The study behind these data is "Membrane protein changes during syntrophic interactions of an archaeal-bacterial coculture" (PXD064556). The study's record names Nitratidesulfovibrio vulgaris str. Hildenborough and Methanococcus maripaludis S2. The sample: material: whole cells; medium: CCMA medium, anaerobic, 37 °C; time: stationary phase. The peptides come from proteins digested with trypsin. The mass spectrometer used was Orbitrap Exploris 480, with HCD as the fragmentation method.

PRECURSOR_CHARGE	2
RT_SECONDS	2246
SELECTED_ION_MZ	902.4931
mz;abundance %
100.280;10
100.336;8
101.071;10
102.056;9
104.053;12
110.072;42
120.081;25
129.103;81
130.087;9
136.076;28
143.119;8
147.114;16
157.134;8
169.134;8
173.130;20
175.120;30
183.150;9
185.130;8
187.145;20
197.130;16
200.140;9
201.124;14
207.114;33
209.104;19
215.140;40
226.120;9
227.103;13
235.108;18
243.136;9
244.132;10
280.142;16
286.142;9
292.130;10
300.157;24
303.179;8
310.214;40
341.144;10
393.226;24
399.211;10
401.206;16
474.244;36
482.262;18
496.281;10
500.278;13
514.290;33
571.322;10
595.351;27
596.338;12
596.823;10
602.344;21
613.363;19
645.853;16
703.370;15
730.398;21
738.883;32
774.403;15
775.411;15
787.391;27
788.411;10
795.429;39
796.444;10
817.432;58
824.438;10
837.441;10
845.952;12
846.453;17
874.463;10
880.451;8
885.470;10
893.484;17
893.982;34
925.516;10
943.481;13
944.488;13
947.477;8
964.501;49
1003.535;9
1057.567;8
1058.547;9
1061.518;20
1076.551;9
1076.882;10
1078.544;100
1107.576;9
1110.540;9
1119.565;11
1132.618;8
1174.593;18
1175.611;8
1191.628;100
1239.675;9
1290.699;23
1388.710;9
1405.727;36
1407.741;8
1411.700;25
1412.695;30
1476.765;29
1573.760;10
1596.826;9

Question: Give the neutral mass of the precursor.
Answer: 1802.972 Da [(m/z − 1.00728) × 2].

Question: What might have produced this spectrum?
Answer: LTIADVLNFSQKGNGAR (0.99)

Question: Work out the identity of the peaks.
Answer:
m/z 101.071: Q immonium
m/z 120.081: F immonium
m/z 157.134: internal IA-28
m/z 175.120: y1
m/z 185.130: internal IA
m/z 187.145: a2
m/z 197.130: b2-18
m/z 207.114: internal FS-28
m/z 215.140: b2
m/z 235.108: internal FS
m/z 286.142: internal ADV
m/z 300.157: internal IAD
m/z 303.179: y3
m/z 310.214: b3-18
m/z 399.211: y4-18
m/z 401.206: internal TIAD
m/z 474.244: y5
m/z 496.281: b5-18
m/z 514.290: b5
m/z 595.351: b6-18
m/z 602.344: y6
m/z 613.363: b6
m/z 645.853: y12^2
m/z 703.370: y13^2
m/z 730.398: y7
m/z 738.883: y14^2
m/z 795.429: y15^2
m/z 817.432: y8
m/z 837.441: y16-17^2
m/z 845.952: y16^2
m/z 846.453: y16^2 M+1
m/z 893.484: prec-18^2
m/z 893.982: prec-17^2
m/z 947.477: y9-17
m/z 964.501: y9
m/z 1057.567: b10-17
m/z 1061.518: y10-17
m/z 1078.544: y10
m/z 1174.593: y11-17
m/z 1191.628: y11
m/z 1290.699: y12
m/z 1388.710: y13-17
m/z 1405.727: y13
m/z 1476.765: y14

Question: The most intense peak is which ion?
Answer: m/z 1078.544 is identified as y10, representing the last 10 residues (NFSQKGNGAR), charge 1+.

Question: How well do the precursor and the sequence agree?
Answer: The expected m/z is 902.4892, making the error +4.3 ppm.